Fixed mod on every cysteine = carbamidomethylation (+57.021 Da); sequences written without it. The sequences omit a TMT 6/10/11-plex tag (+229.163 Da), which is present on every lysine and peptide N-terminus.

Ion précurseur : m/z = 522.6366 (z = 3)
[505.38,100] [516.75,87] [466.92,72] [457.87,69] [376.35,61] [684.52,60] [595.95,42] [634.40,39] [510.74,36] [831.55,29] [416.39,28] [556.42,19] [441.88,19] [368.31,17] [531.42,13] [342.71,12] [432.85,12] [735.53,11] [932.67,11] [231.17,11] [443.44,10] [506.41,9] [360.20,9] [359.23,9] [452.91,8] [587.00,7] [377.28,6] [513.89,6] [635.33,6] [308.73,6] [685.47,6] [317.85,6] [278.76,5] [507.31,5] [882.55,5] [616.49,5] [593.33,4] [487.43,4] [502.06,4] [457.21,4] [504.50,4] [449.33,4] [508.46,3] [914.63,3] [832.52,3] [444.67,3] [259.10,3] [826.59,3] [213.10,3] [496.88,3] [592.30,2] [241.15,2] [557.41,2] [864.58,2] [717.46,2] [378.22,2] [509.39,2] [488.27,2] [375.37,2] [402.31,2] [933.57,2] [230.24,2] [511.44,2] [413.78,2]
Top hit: NVLQFTEEK
Assignment confidence: very high
Could also be: none
Mods: only the fixed ones | Chemical formula: C65[13C]8H118N14[15N]2O21 | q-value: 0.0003 | From protein: Chromosome alignment-maintaining phosphoprotein 1 (CHAMP1, Q96JM3) | Protein positions: 681-689 | Taxon: Homo sapiens | Precursor neutral mass: 1564.888 Da | Order not shown by the fragments: N1-V2
Peak annotations: y3^2 = 317.85, b4^2 = 342.71, y4-H2O^2 or y1-NH3 = 359.23, y4^2 = 368.31, y1 = 376.35, y1 isotope = 377.28, b5^2 = 416.39, y5-H2O^2 = 432.85, y5^2 = 441.88, b2 = 443.44, b6-H2O^2 = 457.87, b6^2 = 466.92, y2-H2O = 487.43, y2-H2O isotope = 488.27, y2 = 505.38, y2 isotope = 506.41, prec-H2O^3 = 516.75, b7^2 = 531.42, b3 = 556.42, b3 isotope = 557.41, b8-H2O^2 = 587.00, b8^2 = 595.95, y3-H2O = 616.49, y3 = 634.40, y3 isotope = 635.33, b4 = 684.52, b4 isotope = 685.47, y4 = 735.53, b5 = 831.55, b5 isotope = 832.52, y5-H2O = 864.58, y5 = 882.55, b6-H2O = 914.63, b6 = 932.67, b6 isotope = 933.57

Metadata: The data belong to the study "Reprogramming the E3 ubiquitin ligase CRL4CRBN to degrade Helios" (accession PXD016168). Derived from Homo sapiens. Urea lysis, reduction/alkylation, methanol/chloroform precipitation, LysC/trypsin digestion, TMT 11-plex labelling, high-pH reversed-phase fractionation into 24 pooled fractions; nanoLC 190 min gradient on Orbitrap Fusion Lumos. Conditions of this sample: run type: fraction series; strain: Jurkat; material: cells; health: T-cell acute lymphoblastic leukemia cell line; time: 4 hours; tmt channels: vehicle (DMSO) x3, ALV1 1 µM, ALV2 1 µM; fraction: 13. Proteolysis was carried out with trypsin. Fragmentation was carried out by CID, with Orbitrap Fusion Lumos as the instrument. Fragments were measured at unit resolution, so match them within 0.5 m/z.